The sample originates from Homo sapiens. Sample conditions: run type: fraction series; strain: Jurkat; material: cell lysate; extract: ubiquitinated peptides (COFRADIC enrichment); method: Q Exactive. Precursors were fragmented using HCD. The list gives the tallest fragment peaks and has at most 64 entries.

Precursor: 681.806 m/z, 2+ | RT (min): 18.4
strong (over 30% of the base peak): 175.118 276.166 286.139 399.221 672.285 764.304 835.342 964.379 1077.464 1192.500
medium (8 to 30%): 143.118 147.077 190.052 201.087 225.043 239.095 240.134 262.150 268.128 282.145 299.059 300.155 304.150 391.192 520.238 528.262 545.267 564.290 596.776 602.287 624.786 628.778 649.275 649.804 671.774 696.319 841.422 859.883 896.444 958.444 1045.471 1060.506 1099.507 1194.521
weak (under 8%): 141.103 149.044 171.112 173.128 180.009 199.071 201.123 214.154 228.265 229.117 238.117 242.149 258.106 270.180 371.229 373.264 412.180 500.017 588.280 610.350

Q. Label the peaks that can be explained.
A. y1 = 175.118 | y2 = 276.166 | y3 = 391.192 | y4 = 520.238 | y5 = 649.275 | y6 = 764.304 | y7 = 835.342 | y8 = 964.379 | y9 = 1077.464 | y10 = 1192.500 | b1 = 171.112 | b2 = 286.139 | b3 = 399.221 | b4 = 528.262 | b5²⁺ = 300.155 | b2-H2O = 268.128 | b6-H2O = 696.319 | a1 = 143.118 | a3 = 371.229 | int EA = 201.087 | int DL-CO = 201.123 | int DL = 229.117

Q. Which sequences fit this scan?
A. [+42.0106]-KDLEADEEDTR [near certain]

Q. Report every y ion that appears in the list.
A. y1, y2, y3, y4, y5, y6, y7, y8, y9 and y10.